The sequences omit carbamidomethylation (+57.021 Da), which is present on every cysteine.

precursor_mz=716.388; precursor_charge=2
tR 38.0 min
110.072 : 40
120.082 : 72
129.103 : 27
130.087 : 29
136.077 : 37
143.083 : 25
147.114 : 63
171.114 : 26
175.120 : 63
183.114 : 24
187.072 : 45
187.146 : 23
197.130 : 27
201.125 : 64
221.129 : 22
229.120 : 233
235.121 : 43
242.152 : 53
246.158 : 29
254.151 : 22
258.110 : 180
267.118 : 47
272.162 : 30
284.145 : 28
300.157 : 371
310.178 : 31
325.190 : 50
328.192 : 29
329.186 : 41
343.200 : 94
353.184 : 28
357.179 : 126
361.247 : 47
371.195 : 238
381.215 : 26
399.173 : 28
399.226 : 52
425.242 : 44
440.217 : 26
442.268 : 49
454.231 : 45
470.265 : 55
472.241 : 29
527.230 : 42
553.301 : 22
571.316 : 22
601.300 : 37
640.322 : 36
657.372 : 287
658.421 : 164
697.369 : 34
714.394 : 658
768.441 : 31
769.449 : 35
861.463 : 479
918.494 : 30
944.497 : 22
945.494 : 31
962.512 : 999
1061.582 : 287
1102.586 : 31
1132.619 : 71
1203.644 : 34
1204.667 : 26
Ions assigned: y1 +R 175.12; y2 +A 246.16; y6 657.37; y7 +G 714.39; y8 +F 861.46; y9 +T 962.51; y10 +V 1061.58; y11 +A 1132.62; b2 +LD 229.12; b3 +A 300.16; b4 +A 371.20; b5 +V 470.27; b6 +T 571.32; y7-17 697.37; y9-18 944.50; y9-17 945.49; b4-18 353.18; b6-18 553.30; a2 201.13; a3 272.16; a4 343.20; a5 442.27; internal AA 143.08; internal AV 171.11; internal DA 187.07; internal AAV 242.15; internal DAA 258.11; internal DAAV 357.18; immonium F 120.08
Best candidate: LDAAVTFGPSQVAR (prob. 0.99)
PTMs: none; Calculated monoisotopic mass: 1430.7518 Da; Share of listed intensity explained: 78%; Bonds covered: 9 of 13; From protein: Arylsulfatase A (ARSA, P15289); Location: 466-479; Taxon: Homo sapiens; Measured neutral mass: 1430.761 Da

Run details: The sample analysed here came from Homo sapiens. Which fragmentation method? HCD.